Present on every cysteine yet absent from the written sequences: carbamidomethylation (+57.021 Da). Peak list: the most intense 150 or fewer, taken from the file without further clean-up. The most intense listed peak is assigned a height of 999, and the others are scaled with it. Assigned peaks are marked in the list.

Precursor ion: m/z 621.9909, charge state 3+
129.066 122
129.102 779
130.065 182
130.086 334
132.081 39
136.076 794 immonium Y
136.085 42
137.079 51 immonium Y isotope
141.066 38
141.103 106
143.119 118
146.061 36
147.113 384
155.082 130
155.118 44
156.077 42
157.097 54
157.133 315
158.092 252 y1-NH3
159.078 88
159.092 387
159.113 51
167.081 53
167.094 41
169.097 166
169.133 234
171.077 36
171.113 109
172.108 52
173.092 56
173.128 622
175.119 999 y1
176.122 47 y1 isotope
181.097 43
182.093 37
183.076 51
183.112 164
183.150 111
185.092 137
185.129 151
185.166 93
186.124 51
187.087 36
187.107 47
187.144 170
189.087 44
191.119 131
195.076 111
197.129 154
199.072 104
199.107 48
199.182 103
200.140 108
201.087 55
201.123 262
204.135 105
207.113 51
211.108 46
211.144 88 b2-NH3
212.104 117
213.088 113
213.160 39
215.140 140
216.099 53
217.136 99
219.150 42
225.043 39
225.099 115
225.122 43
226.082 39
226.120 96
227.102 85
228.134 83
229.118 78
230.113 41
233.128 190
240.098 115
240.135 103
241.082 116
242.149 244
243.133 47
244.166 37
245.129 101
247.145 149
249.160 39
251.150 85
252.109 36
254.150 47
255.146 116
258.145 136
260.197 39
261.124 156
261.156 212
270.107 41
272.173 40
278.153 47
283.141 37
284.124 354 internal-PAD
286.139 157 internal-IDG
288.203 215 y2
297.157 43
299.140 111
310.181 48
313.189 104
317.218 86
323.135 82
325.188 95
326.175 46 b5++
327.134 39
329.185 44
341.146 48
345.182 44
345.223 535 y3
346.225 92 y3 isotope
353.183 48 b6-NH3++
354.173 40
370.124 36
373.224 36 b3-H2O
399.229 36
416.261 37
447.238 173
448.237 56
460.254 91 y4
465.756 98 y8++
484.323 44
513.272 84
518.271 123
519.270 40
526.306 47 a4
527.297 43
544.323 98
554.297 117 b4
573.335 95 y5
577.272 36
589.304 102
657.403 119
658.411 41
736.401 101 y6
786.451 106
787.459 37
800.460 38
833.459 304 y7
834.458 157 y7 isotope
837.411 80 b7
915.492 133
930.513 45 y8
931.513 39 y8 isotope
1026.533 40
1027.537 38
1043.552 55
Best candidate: KVYYPADPPPYIDGIR (prob. 99%)
Mods: none
Elemental formula: C89H130N20O24
Calculated mass: 1862.9567 Da
Error: -3.1 ppm
Cleavages seen: 11 of 15
Protein: Calpain-7 (CAPN7, Q9Y6W3)
Protein positions: 617-632
Species: Homo sapiens
Residues whose order the peaks leave open: K1-Y4, A6-D7

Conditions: This one is from Homo sapiens. Enzymatic digestion was performed using trypsin. Fragmentation type: HCD.